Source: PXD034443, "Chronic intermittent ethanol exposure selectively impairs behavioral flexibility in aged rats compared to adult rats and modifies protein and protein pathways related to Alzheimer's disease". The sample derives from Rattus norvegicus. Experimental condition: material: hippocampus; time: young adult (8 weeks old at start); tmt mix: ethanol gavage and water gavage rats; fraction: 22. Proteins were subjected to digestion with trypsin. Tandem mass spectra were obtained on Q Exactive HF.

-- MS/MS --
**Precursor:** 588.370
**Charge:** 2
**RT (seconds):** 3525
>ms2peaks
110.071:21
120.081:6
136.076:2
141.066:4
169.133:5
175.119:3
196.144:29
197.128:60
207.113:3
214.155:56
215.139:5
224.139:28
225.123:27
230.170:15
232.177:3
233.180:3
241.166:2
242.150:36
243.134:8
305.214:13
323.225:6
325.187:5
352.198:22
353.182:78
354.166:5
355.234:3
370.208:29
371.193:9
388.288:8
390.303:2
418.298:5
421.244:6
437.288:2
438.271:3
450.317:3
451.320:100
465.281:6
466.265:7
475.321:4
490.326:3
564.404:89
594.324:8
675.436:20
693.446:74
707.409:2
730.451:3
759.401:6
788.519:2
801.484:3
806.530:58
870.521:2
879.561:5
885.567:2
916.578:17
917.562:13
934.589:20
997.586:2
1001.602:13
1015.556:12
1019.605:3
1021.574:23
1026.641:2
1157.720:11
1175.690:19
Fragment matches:
- 451.320: y1
- 564.404: y2
- 693.446: y3
- 806.530: y4
- 934.589: y5
- 242.150: b2
- 370.208: b3
- 675.436: y3-H2O
- 788.519: y4-H2O
- 916.578: y5-H2O
- 917.562: y5-NH3
- 224.139: b2-H2O
- 225.123: b2-NH3
- 352.198: b3-H2O
- 353.182: b3-NH3
- 465.281: b4-H2O
- 466.265: b4-NH3
- 594.324: b5-H2O
- 707.409: b6-H2O
- 214.155: a2
- 215.139: int. LE-CO
- 243.134: int. LE
- 355.234: int. LQL
- 371.193: int. QLE
- 305.214: whole tag
Candidates: {"QLQLELK(tmtpro)": 0.99}
Molecular formula: C47[13C]7H95N11[15N]2O15; Share of listed intensity explained: 70%; Backbone bonds with an ion: 5 of 6; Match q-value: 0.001; Protein's organism: Rattus norvegicus; Precursor neutral mass: 1174.725 Da; Stretches of unproven order: Q1-L2